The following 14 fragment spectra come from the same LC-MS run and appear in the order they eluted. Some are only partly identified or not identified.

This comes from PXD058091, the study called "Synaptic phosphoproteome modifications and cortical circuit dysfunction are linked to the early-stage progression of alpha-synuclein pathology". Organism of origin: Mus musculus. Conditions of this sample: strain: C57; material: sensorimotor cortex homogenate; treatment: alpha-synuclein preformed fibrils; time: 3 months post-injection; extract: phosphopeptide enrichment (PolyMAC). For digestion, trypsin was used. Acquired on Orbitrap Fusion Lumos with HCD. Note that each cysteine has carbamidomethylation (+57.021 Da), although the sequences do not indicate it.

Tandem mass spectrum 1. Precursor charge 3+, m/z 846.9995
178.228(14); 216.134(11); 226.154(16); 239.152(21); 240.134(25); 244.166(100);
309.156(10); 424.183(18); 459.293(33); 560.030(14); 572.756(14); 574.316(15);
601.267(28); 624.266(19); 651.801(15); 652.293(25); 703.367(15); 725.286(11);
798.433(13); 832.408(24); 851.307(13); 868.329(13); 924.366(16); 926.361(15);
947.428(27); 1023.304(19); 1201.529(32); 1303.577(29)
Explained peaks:
y2: 244.166
y4: 459.293
y5: 574.316
y6: 703.367
y7: 832.408
y8: 947.428
y2-18: 226.154
y10-98^2: 572.756
y11-98: 1201.529
y11-98^2: 601.267
y12-98^2: 651.801
b2-18: 239.152
b2-17: 240.134
int(SK): 216.134
Assignment: QKS[+79.9663]DAEEDGVTGS[+79.9663]QDEEDSKPK
Posterior probability: 0.70
Close rivals: QKSDAEEDGVT[+79.9663]GS[+79.9663]QDEEDSKPK [0.10]; QKS[+79.9663]DAEEDGVT[+79.9663]GSQDEEDSKPK [0.10]
The site of the modification is ambiguous.
Protein's organism: Mus musculus
Observed mass: 2537.977 Da

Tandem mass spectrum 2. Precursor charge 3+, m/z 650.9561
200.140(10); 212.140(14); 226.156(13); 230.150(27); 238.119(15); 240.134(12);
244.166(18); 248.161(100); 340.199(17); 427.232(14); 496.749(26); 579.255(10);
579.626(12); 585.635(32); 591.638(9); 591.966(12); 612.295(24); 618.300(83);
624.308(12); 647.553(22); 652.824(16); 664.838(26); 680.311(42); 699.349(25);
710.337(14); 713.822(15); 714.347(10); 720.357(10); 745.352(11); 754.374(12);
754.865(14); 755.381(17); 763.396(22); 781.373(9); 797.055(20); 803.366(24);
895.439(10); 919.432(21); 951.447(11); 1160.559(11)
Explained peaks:
y2: 248.161
y6: 680.311
y8: 895.439
y9^2: 496.749
y13^2: 713.822
y2-18: 230.150
y13-98^2: 664.838
b4-18: 340.199
b5-98: 427.232
b16-98^2: 803.366
prec-98^3: 618.300
Assignment: AGTKS[+79.9663]PAVS[+79.9663]PSKTSEDTK
Posterior probability: 0.55
Close rivals: AGT[+79.9663]KSPAVS[+79.9663]PSKTSEDTK [0.35]
The site of the modification is ambiguous.
Protein's organism: Mus musculus
Observed mass: 1949.846 Da

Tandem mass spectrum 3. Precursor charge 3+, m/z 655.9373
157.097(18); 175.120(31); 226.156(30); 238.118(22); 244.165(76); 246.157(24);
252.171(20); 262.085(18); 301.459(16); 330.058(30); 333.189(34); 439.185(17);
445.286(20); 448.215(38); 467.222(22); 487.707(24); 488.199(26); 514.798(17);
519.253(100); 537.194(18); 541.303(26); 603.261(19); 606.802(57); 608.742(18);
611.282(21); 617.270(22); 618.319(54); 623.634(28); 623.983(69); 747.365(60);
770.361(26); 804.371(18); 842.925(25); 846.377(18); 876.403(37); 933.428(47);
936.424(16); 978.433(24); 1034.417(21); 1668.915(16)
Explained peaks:
y1: 175.120
y2: 246.157
y3: 333.189
y4: 448.215
y5: 519.253
y6: 618.319
y7: 747.365
y8: 876.403
b9-17^2: 537.194
Assignment: QHRES[+79.9663]GEGEEEVADSAR
Posterior probability: 0.99
Theoretical neutral mass: 1964.7861 Da
Intensity explained: 32%
Cleavages seen: 8 of 16
Protein's organism: Mus musculus
Observed mass: 1964.790 Da

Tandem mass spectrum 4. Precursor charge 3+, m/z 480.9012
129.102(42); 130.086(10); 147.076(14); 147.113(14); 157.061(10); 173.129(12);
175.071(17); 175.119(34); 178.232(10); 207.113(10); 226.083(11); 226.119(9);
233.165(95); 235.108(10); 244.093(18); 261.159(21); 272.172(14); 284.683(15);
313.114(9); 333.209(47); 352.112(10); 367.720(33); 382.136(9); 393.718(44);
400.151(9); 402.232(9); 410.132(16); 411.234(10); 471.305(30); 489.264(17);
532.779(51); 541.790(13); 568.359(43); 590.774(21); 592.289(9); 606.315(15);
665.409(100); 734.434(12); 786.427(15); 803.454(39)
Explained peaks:
y1: 175.119
y4: 471.305
y5: 568.359
y5^2: 284.683
y6: 665.409
y6^2: 333.209
y11^2: 590.774
b2: 261.159
y7-98: 734.434
y7-98^2: 367.720
y8-98^2: 411.234
y11-98^2: 541.790
a2: 233.165
int(SS-28): 147.076
int(SS-18): 157.061
int(SS): 175.071
int(FS-28): 207.113
int(FS): 235.108
Assignment: LFSSSSS[+79.9663]PPPAKR
Posterior probability: 0.98
Theoretical neutral mass: 1439.6810 Da
Intensity explained: 58%
Cleavages seen: 5 of 12
Protein's organism: Mus musculus
Observed mass: 1439.682 Da

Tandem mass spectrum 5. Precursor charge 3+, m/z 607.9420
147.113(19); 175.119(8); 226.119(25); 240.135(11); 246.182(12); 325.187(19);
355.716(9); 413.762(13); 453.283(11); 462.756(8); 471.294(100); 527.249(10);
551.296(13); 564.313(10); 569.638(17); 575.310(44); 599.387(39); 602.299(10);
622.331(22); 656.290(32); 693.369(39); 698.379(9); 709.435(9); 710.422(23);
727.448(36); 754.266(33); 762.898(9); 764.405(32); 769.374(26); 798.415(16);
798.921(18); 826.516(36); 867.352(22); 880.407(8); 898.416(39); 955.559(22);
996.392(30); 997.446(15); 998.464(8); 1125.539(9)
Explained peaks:
y1: 175.119
y4: 551.296
y5: 622.331
y6: 693.369
y7: 764.405
Assignment: TGS[+79.9663]QHGPQNAAAATFQR
Posterior probability: 0.55
Close rivals: T[+79.9663]GSQHGPQNAAAATFQR [0.35]
The site of the modification is ambiguous.
Protein's organism: Mus musculus
Observed mass: 1820.804 Da

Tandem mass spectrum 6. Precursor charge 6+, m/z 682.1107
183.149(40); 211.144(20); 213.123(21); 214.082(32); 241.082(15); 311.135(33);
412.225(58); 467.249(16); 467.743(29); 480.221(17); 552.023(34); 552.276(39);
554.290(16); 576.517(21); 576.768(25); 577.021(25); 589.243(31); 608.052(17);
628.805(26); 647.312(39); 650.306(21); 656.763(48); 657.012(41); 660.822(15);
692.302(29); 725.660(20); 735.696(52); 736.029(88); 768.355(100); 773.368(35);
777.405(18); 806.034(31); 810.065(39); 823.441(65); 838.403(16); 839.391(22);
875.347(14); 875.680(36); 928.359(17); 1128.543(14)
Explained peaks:
y9: 823.441
y9^2: 412.225
b5: 480.221
y10-18^2: 467.249
y10-17^2: 467.743
y13-18^2: 660.822
Assignment: AAEAHPQDDHVEEECFHDCSAS[+79.9663]FEEEQPGAHVAGSK
Posterior probability: 0.30
Close rivals: AAEAHPQDDHVEEECFHDCS[+79.9663]ASFEEEQPGAHVAGSK [0.30]
The site of the modification is ambiguous.
Observed mass: 4086.621 Da

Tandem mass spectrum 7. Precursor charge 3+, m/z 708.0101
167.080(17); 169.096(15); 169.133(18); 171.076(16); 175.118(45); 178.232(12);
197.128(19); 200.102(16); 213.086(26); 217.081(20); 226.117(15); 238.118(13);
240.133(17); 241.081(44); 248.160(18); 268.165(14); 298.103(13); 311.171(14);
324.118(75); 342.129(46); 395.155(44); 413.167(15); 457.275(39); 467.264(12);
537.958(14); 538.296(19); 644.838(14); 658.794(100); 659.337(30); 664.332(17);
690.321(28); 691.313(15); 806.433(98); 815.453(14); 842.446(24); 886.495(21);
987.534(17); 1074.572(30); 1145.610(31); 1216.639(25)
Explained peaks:
y5: 457.275
y8: 815.453
y9: 886.495
y10: 987.534
y11: 1074.572
y12: 1145.610
y13: 1216.639
y17^2: 806.433
y14-17^2: 664.332
b2-98: 241.081
b3-98: 342.129
b4-98: 413.167
int(PAA): 240.133
int(APV): 268.165
int(PAAA): 311.171
int(PVAQAA): 538.296
Assignment: [+42.0106]-S[+79.9663]ETAPVAQAASTATEKPAAAK
Posterior probability: 0.80
Close rivals: [+42.0106]-SET[+79.9663]APVAQAASTATEKPAAAK [0.20]
The site of the modification is ambiguous.
Protein's organism: Mus musculus
Observed mass: 2121.008 Da

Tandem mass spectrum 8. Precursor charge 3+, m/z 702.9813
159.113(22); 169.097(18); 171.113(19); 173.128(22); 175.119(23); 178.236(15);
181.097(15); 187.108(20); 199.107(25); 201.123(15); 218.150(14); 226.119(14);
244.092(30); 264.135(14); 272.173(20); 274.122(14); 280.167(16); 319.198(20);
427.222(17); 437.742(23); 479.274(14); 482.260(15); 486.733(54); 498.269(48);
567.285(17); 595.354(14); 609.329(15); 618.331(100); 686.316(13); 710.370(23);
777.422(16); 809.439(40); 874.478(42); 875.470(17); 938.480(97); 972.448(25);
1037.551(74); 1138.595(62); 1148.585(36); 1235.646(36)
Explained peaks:
y1: 175.119
y4: 498.269
y8: 972.448
y8^2: 486.733
b2: 187.108
y5-98: 567.285
y7-98: 777.422
y8-98: 874.478
y8-98^2: 437.742
b2-18: 169.097
a2: 159.113
Assignment: SVLSGDDSTGSEPPLS[+79.9663]PPER
Posterior probability: 0.90
Theoretical neutral mass: 2105.9154 Da
Intensity explained: 27%
Cleavages seen: 4 of 19
Protein's organism: Mus musculus
Observed mass: 2105.922 Da
Looks chimeric with: GNPTVEVDLYTAK/2 at m/z 703.86, with y2 218.150, y3 319.198, y4 482.260, y6 710.370, y7 809.439, y8 938.480, y9 1037.551, y10 1138.595

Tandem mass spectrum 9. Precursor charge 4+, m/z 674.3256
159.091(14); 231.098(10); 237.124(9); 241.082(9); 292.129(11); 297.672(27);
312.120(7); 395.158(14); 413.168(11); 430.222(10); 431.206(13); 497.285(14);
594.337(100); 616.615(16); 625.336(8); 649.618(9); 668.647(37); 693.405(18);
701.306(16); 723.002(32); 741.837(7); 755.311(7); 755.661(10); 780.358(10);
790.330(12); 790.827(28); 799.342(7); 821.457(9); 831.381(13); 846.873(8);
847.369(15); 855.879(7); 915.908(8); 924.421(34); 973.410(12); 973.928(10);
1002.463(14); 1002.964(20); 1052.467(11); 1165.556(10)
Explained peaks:
y4: 497.285
y5: 594.337
y5^2: 297.672
y6: 693.405
y7: 821.457
b15^2: 799.342
b16^2: 855.879
b14-17^2: 755.311
b15-18^2: 790.330
b15-17^2: 790.827
b16-18^2: 846.873
b16-17^2: 847.369
Assignment: QHS[+79.9663]LPSSEHLGTDGALYQVPPQPR
Posterior probability: 0.25
Close rivals: QHSLPS[+79.9663]SEHLGTDGALYQVPPQPR [0.25]; QHSLPSS[+79.9663]EHLGTDGALYQVPPQPR [0.20]; QHSLPSSEHLGT[+79.9663]DGALYQVPPQPR [0.10]
The site of the modification is ambiguous.
Protein's organism: Mus musculus
Observed mass: 2693.273 Da

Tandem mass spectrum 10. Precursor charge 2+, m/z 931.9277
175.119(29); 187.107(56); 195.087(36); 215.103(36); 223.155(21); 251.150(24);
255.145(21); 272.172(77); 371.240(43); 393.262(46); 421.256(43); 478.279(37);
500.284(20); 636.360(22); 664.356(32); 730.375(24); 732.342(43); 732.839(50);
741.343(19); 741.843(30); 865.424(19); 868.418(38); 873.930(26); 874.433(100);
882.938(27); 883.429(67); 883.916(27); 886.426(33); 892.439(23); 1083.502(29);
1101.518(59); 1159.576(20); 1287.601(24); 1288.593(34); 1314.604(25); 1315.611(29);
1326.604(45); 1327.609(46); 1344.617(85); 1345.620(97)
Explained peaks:
y1: 175.119
y2: 272.172
y3: 371.240
y4: 500.284
y6: 730.375
b4: 421.256
b5: 478.279
b6: 664.356
y2-17: 255.145
y8-98: 886.426
y10-98: 1101.518
y11-98: 1287.601
y12-98: 1344.617
y13-98^2: 741.343
a4: 393.262
a6: 636.360
prec-98^2: 882.938
y13-98^2 13C: 741.843
y12-98 13C: 1345.620
Assignment: GLLHGWSQSS[+79.9663]TEEVPR
Posterior probability: 0.55
Close rivals: GLLHGWSQS[+79.9663]STEEVPR [0.35]
The site of the modification is ambiguous.
Protein's organism: Mus musculus
Observed mass: 1861.841 Da

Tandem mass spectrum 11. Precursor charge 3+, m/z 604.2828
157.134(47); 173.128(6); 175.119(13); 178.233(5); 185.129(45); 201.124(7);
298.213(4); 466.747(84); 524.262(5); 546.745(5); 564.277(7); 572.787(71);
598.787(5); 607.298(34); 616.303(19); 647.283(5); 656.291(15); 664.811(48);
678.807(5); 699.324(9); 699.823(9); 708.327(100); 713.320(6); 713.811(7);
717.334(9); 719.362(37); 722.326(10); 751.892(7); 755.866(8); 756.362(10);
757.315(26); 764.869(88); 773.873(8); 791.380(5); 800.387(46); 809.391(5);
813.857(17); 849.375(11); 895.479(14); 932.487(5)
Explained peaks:
y1: 175.119
y6: 719.362
y8: 932.487
y8^2: 466.747
y9^2: 524.262
y10^2: 572.787
y11^2: 656.291
y13^2: 757.315
y14^2: 813.857
y15^2: 849.375
b2: 185.129
b3: 298.213
b10^2: 546.745
y10-17^2: 564.277
y11-98^2: 607.298
y11-18^2: 647.283
y12-98^2: 664.811
y13-98^2: 708.327
y14-98^2: 764.869
y15-98^2: 800.387
a2: 157.134
int(LS-28): 173.128
int(LS): 201.124
Assignment: LALSDS[+79.9663]PDGRPGGFWR
Posterior probability: 0.99
Theoretical neutral mass: 1809.8199 Da
Intensity explained: 84%
Cleavages seen: 9 of 15
Protein's organism: Mus musculus
Observed mass: 1809.827 Da

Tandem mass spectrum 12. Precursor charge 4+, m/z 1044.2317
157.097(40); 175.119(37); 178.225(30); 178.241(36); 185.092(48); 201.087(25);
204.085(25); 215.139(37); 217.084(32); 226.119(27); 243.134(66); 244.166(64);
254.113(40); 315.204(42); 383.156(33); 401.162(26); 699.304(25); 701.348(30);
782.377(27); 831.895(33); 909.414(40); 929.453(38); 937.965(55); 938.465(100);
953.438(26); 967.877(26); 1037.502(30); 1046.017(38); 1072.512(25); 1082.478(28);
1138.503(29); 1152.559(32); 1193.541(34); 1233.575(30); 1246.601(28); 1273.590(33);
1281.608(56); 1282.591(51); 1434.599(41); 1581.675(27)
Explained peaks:
y2: 244.166
y3: 315.204
y7: 701.348
y11: 1152.559
y18^2: 937.965
y20^2: 1046.017
y25^2: 1281.608
b2: 243.134
b10: 1072.512
y18-17^2: 929.453
y20-17^2: 1037.502
a2: 215.139
y18^2 13C: 938.465
Assignment: IELPNSTSTEVEMT[+79.9663]PSSEASEPVQNGNLSHNIEAADAPK
Posterior probability: 0.40
Observed mass: 4172.898 Da

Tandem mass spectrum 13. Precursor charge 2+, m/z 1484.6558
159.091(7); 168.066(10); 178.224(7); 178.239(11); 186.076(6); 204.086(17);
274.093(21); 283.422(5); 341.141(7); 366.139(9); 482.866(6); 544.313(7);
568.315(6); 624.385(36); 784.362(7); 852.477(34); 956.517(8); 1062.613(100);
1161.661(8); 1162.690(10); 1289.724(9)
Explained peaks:
y6: 624.385
y8: 852.477
y10: 1062.613
y11: 1161.661
y13: 1289.724
imm(W): 159.091
Assignment: GSWDSQQDGSGYES[+79.9663]DGAVPLPMPGPVVR
Posterior probability: 0.20
Close rivals: GSWDSQQDGS[+79.9663]GYESDGAVPLPMPGPVVR [0.10]; GSWDS[+79.9663]QQDGSGYESDGAVPLPMPGPVVR [0.10]; GS[+79.9663]WDSQQDGSGYESDGAVPLPMPGPVVR [0.10]
The site of the modification is ambiguous.
Observed mass: 2967.297 Da

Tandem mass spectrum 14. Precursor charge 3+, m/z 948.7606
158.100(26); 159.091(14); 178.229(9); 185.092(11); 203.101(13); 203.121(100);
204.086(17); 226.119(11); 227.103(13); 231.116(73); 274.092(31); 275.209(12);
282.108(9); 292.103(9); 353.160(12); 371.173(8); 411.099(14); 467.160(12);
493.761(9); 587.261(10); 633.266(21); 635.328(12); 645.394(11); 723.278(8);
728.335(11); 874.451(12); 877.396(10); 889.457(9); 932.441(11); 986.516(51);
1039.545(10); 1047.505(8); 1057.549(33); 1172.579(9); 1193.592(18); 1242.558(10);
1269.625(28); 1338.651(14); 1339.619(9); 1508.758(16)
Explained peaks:
y2: 275.209
y6: 645.394
y8: 889.457
y9: 986.516
y9^2: 493.761
y10: 1057.549
y11: 1172.579
y12: 1269.625
y12^2: 635.328
b2: 231.116
y10-18: 1039.545
y13-98: 1338.651
y15-98: 1508.758
a2: 203.121
int(PS): 185.092
int(PE): 227.103
int(PSW-18): 353.160
int(PSW): 371.173
int(PSWFD): 633.266
imm(W): 159.091
Assignment: MVMPSWFDLMGLS[+79.9663]PDAPEDEAGIKK
Posterior probability: 0.90
Theoretical neutral mass: 2843.2621 Da
Intensity explained: 64%
Cleavages seen: 8 of 24
Protein's organism: Mus musculus
Observed mass: 2843.260 Da